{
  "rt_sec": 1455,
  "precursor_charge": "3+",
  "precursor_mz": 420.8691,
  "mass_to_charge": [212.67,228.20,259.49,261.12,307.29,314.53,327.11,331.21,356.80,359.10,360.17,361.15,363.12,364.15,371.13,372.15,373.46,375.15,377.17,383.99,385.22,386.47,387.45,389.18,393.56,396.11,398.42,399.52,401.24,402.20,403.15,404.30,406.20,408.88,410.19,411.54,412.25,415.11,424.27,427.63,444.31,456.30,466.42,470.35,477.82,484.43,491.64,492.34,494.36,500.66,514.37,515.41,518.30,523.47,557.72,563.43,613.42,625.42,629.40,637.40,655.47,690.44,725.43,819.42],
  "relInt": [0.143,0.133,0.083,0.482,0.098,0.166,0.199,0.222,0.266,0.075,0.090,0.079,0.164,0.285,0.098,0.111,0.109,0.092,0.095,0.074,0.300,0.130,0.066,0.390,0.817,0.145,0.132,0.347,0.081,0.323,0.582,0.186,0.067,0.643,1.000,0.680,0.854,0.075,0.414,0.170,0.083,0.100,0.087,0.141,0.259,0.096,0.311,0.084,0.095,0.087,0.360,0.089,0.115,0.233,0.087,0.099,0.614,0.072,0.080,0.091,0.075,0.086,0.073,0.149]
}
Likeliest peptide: KFIEDGM(+15.99)YGGK
Reliability: 0.99
Modifications: oxidation on M7
Formula: C56H85N13O18S
Matched intensity: 16%
Cleavages seen: 6 of 10
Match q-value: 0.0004
Order not fixed by the main ion series: K1-I3, G9-K11
Peak assignments: 261.12 is y(3) | 314.53 is y(6)^2 | 371.13 is b(3)-H2O | 372.15 is y(7)^2 or b(3)-NH3 | 389.18 is b(3) | 406.20 is y(4)-H2O | 415.11 is precursor-H2O^3 | 424.27 is y(4) | 500.66 is b(8)^2 | 518.30 is b(4) | 557.72 is b(10)^2 or y(10)-H2O^2 | 690.44 is b(6)

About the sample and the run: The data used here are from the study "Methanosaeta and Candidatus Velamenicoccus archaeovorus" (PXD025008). The sample: run type: fraction series; organism: Methanosaeta and Candidatus Velamenicoccus archaeovorus (enrichment culture); material: cells; medium: methanogenic medium with limonene as carbon source; fraction: gel slice 01. The protease here was trypsin. Instrument: LTQ Orbitrap Velos (fragmentation by CID). MS2 resolution: low (0.5 m/z tolerance).